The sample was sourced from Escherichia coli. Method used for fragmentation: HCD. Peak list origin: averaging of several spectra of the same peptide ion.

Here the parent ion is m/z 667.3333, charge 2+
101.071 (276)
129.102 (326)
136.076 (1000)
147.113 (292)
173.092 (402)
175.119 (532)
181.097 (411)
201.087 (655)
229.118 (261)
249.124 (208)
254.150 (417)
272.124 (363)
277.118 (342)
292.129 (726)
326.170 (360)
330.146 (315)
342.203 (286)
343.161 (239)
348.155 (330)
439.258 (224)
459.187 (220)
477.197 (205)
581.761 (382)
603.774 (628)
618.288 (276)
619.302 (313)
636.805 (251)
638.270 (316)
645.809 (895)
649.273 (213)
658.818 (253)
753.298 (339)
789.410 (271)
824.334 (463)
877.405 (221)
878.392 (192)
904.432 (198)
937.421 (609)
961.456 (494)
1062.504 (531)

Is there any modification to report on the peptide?
Yes. Reportable: carbamidomethylation on E11.

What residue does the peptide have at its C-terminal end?
K, that is, lysine.

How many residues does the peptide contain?
Its length is 13 residues.

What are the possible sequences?
ATVTGDGLSQE[Carbamidomethyl]AK
P(correct): 0.99

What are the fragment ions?
101.071 is Q immonium, 129.102 is y1-H2O, 147.113 is y1, 173.092 is b2, 254.150 is b3-H2O, 343.161 is internal GDGL, 619.302 is y5, 658.818 is prec-NH3++, 789.410 is y7, 904.432 is y8, 961.456 is y9, 1062.504 is y10

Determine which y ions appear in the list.
y1, y5, y7, y8, y9 and y10.

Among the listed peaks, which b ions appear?
b2.

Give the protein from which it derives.
Potassium binding protein Kbp (kbp, P0ADE6), residues 55 to 67.